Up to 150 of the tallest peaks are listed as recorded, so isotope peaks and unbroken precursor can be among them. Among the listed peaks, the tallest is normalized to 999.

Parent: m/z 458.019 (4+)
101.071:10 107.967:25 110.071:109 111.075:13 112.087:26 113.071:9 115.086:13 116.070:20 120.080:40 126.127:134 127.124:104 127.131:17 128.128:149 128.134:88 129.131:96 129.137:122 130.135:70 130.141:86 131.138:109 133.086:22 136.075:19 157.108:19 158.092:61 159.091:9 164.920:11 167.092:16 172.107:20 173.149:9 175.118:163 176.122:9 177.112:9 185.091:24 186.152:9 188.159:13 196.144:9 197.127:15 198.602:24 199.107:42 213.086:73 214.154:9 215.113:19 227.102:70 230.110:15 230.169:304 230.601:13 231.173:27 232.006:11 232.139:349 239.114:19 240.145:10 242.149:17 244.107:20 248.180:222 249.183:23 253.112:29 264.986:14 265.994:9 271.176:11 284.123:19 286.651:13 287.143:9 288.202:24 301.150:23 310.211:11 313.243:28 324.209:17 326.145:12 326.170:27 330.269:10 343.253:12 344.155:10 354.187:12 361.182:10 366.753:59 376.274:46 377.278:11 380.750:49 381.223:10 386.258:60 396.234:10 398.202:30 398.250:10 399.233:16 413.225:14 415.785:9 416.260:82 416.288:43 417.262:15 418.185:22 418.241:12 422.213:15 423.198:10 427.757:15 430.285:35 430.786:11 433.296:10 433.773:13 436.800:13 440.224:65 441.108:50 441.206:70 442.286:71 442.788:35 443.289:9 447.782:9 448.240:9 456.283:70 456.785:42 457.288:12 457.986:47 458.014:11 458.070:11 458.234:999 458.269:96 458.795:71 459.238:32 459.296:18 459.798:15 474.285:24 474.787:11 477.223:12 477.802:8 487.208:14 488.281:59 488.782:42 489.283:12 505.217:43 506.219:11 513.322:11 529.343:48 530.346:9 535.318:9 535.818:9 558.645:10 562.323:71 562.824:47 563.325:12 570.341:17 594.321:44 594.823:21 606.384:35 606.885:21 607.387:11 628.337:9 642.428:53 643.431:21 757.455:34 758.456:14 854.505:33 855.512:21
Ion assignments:
175.118	y1+
288.202	y2+
416.260	y3+
529.343	y4+
642.428	y5+
757.455	y6+
854.505	y7+
427.757	y7++
606.384	y8++
442.286	y9+++
418.185	b3+
505.217	b4+
253.112	b4++
488.281	b6++
594.321	b8++
157.108	y1-H2O+
158.092	y1-NH3+
271.176	y2-NH3+
398.250	y3-H2O+
399.233	y3-NH3+
240.145	b2-CH4SO+
354.187	b3-CH4SO+
487.208	b4-H2O+
244.107	b4-H2O++
477.223	a4+
326.170	internal-PDL
570.341	internal-K(tmt)PD
101.071	immonium Q
112.087	immonium R-NH3
230.169	cleaved tag
126.127	tag reporter
127.124	tag reporter
127.131	tag reporter
128.128	tag reporter
128.134	tag reporter
129.131	tag reporter
129.137	tag reporter
130.135	tag reporter
130.141	tag reporter
131.138	tag reporter
176.122	y1+ isotope
231.173	cleaved tag isotope
417.262	y3+ isotope
488.782	b6++ isotope
489.283	b6++ 2nd isotope
506.219	b4+ isotope
530.346	y4+ isotope
594.823	b8++ isotope
606.885	y8++ isotope
607.387	y8++ 2nd isotope
643.431	y5+ isotope
758.456	y6+ isotope
855.512	y7+ isotope
Top candidate: RM(ox)NSIK(tmt)PDLIQLR [very strong]
PTMs: oxidation on M2 and a TMT 6/10/11-plex tag on K6; Calculated mass: 1828.0556 Da; Matched intensity: 40%; Cleavages seen: 10 of 12; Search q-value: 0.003; Protein match: Phosphatidylinositol 3-kinase regulatory subunit alpha (Pik3r1, P26450); Protein's organism: Mus musculus; Precursor neutral mass: 1828.047 Da

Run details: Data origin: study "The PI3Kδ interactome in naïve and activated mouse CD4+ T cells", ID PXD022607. Sample origin: Mus musculus. The digestion used trypsin. Setup: Q Exactive Plus, HCD.